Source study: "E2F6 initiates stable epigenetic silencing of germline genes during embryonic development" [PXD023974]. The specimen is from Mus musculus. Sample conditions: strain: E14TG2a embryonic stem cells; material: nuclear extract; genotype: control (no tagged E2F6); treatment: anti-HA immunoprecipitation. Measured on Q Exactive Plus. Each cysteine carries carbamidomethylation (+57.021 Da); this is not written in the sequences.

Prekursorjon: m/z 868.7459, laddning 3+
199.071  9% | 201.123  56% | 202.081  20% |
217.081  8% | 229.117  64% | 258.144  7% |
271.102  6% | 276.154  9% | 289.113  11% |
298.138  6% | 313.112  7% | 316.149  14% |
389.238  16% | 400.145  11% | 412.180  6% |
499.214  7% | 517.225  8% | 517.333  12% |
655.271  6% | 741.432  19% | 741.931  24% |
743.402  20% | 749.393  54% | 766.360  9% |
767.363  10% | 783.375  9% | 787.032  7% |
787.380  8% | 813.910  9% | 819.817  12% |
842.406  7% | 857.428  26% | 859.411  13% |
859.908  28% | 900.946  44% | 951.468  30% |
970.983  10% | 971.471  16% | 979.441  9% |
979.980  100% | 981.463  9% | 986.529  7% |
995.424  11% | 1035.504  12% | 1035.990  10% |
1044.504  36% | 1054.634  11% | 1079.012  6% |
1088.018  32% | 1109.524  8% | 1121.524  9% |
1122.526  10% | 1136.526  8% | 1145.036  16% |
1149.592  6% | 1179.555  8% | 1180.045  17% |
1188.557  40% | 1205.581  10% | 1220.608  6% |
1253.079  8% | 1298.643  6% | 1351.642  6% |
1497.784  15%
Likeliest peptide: VESNSEGTSSEPCADRPNAVKLEK
Confidence: almost certain
Modified residues: only the fixed ones
Chemical formula: C105H174N32O43S
Calculated mass: 2603.2133 Da
Precursor error: +1.0 ppm
Protein: POU domain, class 5, transcription factor 1 (Pou5f1, P20263)
Species: Mus musculus
Measured neutral mass: 2603.216 Da
Order not shown by the fragments: P12-D15, R16-V20, E23-K24
Assignments:
  199.071 internal ES-H2O
  201.123 a2
  202.081 internal SN
  217.081 internal ES
  229.117 b2
  258.144 y2-H2O
  271.102 internal SNS-H2O
  276.154 y2
  289.113 internal SNS
  298.138 b3-H2O
  316.149 b3
  389.238 y3
  412.180 b4-H2O
  499.214 b5-H2O
  517.225 b5
  517.333 y4
  749.393 y13^2+
  813.910 y14^2+
  857.428 y15^2+
  900.946 y16^2+
  951.468 y17^2+
  970.983 y18-H2O^2+
  971.471 y18-NH3^2+
  979.980 y18^2+
  1035.504 y19-H2O^2+
  1035.990 y19-NH3^2+
  1044.504 y19^2+
  1054.634 y9
  1079.012 y20-H2O^2+
  1088.018 y20^2+
  1136.526 y21-NH3^2+
  1145.036 y21^2+
  1179.555 y22-H2O^2+
  1180.045 y22-NH3^2+
  1188.557 y22^2+
  1253.079 y23^2+
  1497.784 y13